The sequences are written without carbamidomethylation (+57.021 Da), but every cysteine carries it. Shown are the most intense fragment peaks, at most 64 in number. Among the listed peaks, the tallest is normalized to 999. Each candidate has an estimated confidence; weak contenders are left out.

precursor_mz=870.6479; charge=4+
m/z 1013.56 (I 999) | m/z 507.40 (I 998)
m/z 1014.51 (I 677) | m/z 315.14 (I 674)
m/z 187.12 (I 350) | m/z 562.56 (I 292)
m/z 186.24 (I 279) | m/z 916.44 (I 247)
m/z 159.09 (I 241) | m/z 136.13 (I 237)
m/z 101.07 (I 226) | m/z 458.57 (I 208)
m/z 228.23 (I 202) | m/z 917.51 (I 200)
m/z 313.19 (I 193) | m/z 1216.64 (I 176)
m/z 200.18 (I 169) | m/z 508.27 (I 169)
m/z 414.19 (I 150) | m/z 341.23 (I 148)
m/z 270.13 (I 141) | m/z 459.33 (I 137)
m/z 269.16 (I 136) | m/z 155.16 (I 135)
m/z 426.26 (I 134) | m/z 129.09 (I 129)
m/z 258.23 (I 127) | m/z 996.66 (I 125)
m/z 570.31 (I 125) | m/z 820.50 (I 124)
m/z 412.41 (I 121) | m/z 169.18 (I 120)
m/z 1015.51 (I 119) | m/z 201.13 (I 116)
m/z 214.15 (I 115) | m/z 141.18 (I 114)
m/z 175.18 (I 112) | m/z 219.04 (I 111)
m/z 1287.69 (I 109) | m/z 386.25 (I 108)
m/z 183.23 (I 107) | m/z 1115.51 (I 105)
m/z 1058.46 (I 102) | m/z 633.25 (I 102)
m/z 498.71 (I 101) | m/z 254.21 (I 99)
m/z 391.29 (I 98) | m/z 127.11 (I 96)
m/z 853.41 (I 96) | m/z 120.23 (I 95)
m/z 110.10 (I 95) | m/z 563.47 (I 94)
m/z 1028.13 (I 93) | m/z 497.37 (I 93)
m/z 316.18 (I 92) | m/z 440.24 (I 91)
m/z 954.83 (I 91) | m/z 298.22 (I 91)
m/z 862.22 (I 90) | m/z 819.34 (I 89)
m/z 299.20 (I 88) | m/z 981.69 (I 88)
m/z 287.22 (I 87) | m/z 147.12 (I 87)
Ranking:
1) GEQVADDSGYDLGHGAGFYLNATQPPWASHYR	fairly confident, 90%
Mods: none
Monoisotopic mass: 3478.5603 Da
Precursor mass error: +0.6 ppm
Backbone bonds with an ion: 9 of 31
Observed mass: 3478.562 Da
Order not shown by the fragments: G1-E2, A5-L12, G13-Q24, A28-Y31
Annotation: imm H 110.10, imm F 120.23, imm Y 136.13, imm W 159.09, y1 175.18, b2 187.12, a3 287.22, b3 315.14, a4 386.25, b4 414.19, y8^2 507.40, y5 633.25, y6 819.34, y7 916.44, y16^2 or y26-18^3 954.83, y8 1013.56, y8 isotope 1014.51, y20^2 1115.51

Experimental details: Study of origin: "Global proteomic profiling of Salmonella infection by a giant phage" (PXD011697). Derived from Salmonella phage SPN3US. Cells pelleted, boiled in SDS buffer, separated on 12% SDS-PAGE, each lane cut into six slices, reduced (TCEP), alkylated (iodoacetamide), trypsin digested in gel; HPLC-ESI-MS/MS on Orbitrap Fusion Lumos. Recorded for this sample: material: cells; medium: M9CA medium with glucose. The digest was prepared with trypsin. Spectrometer: Orbitrap Fusion Lumos. Expect fragment mass errors of up to 0.5 m/z.